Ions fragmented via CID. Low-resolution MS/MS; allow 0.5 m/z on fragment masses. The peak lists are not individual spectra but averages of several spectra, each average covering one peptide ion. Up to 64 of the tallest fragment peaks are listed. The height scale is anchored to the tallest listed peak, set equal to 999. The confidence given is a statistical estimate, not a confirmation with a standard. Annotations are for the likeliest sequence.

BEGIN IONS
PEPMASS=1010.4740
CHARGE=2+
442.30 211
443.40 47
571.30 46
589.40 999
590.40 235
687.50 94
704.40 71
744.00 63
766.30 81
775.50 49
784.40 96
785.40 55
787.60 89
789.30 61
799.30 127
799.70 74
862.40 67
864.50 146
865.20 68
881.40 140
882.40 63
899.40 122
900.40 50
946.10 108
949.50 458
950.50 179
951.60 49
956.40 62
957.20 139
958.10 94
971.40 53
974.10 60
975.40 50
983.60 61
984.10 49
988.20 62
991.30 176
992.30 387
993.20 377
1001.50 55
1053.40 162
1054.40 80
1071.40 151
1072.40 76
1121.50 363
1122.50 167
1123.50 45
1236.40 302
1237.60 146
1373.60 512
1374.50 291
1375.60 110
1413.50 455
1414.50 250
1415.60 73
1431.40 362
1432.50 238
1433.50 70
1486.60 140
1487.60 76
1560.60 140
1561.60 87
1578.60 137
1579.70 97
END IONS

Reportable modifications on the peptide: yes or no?
No modification to report.

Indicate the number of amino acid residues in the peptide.
It contains 18 residues.

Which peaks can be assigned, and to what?
589.40 -> y5 | 1373.60 -> y13 | 949.50 -> y9 | 1413.50 -> b13-H2O | 1121.50 -> y11 | 1431.40 -> b13 | 1236.40 -> y12 | 1374.50 -> y13 M+1 | 1414.50 -> b13-H2O M+1 | 1432.50 -> b13 M+1 | 590.40 -> y5 M+1 | 442.30 -> y4 | 950.50 -> y9 M+1 | 1122.50 -> y11 M+1 | 1053.40 -> b9-H2O | 1071.40 -> b9 | 864.50 -> y16++ | 1237.60 -> y12 M+1 | 881.40 -> b7-H2O | 1486.60 -> y14 | 1560.60 -> b14-H2O | 1578.60 -> b14 | 899.40 -> b7 | 946.10 -> y17++ | 1579.70 -> b14 M+1 | 784.40 -> b6 | 687.50 -> y13++ | 766.30 -> b6-H2O | 1487.60 -> y14 M+1 | 1072.40 -> b9 M+1 | 704.40 -> y6 | 862.40 -> y8 | 744.00 -> y14++ | 956.40 -> b8 | 785.40 -> b6 M+1 | 1001.50 -> precursor-H2O++ | 900.40 -> b7 M+1 | 775.50 -> y7 | 443.40 -> y4 M+1 | 571.30 -> y5-H2O

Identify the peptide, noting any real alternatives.
EYLQIHDGDSSADFPLGR 99%

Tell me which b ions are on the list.
b6, b7, b8, b9, b13 and b14.

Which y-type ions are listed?
y4, y5, y6, y7, y8, y9, y11, y12, y13, y14, y16 and y17.

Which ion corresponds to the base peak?
The identity of the m/z 589.40 peak is y5: the last 5 residues (FPLGR), charge 1+.

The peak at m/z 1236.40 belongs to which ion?
The peak at m/z 1236.40 is the ion y12, which here means the last 12 residues (DGDSSADFPLGR), charge 1+.